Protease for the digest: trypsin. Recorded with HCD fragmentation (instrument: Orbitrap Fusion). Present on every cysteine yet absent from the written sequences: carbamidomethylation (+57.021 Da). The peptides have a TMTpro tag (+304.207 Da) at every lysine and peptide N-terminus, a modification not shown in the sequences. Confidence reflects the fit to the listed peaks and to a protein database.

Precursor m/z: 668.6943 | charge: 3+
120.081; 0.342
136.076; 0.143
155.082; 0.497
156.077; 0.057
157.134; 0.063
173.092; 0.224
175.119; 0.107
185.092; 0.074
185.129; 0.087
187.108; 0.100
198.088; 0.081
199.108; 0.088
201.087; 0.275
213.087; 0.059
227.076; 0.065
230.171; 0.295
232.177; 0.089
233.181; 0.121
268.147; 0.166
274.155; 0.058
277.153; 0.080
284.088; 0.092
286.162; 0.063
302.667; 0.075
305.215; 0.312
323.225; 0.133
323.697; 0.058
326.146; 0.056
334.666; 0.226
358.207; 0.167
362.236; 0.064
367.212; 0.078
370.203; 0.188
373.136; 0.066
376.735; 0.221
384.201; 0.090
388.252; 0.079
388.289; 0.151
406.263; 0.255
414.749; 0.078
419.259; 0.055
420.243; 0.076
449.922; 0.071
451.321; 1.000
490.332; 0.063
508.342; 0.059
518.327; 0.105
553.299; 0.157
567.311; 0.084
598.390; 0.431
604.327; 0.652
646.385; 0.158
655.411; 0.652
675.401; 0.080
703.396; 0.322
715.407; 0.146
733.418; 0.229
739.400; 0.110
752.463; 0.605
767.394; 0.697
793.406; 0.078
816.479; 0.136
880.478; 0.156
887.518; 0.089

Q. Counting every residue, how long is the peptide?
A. 13 residues long.

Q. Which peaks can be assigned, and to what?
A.
y1 +K	451.321
y2 +F	598.390
y3 +G	655.411
y4 +P	752.463
y4^2	376.735
b1 +T	406.263
b2 +M(+15.99)	553.299
b4 +DV	767.394
b5 +I	880.478
b3-64	604.327
b4-64	703.396
b5-64	816.479
b6-64	887.518
a4	739.400
int. AEGD	373.136
immonium F	120.081
intact tag	305.215

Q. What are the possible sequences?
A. TM(+15.99)DVIAEGDPGFK
Match confidence: 99%